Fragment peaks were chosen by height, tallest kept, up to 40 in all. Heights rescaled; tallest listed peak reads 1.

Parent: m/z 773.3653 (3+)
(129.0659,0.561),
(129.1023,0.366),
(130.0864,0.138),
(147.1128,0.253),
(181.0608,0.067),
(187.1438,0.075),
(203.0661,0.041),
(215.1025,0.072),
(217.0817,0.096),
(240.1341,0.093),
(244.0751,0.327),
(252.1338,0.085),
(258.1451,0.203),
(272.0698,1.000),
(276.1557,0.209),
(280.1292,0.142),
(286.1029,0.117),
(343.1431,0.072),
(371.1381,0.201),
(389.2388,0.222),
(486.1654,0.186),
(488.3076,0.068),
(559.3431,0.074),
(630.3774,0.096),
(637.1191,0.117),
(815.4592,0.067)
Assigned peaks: 147.1128 [y1 +K], 276.1557 [y2 +E], 389.2388 [y3 +I], 488.3076 [y4 +V], 559.3431 [y5 +A], 630.3774 [y6 +A], 815.4592 [y8 +NA], 272.0698 [b2 +[-17.0265]-QC[+57.0215]], 371.1381 [b3 +V], 486.1654 [b4 +D], 129.1023 [y1-H2O], 130.0864 [y1-NH3], 258.1451 [y2-H2O], 244.0751 [a2], 343.1431 [a3], 203.0661 [internal DS], 215.1025 [internal VD], 217.0817 [internal TD]
First choice: [-17.0265]-QC[+57.0215]VDSTLTDEDKQNAAAVIEK
Conf.: 99%
Other candidates: -
Modified residues: cyclisation to pyroglutamate on the N-terminus and carbamidomethylation on C2
Chemical formula: C95H156N26O39S
Error: -0.1 ppm
Measured neutral mass: 2317.074 Da
Residues the ladder does not order: Q1-C2, S5-Q13, N14-A15

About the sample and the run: This sample is of Rattus norvegicus origin. Sample conditions: method: nanoLC-MS/MS, data-dependent acquisition, label-free. Enzyme: trypsin.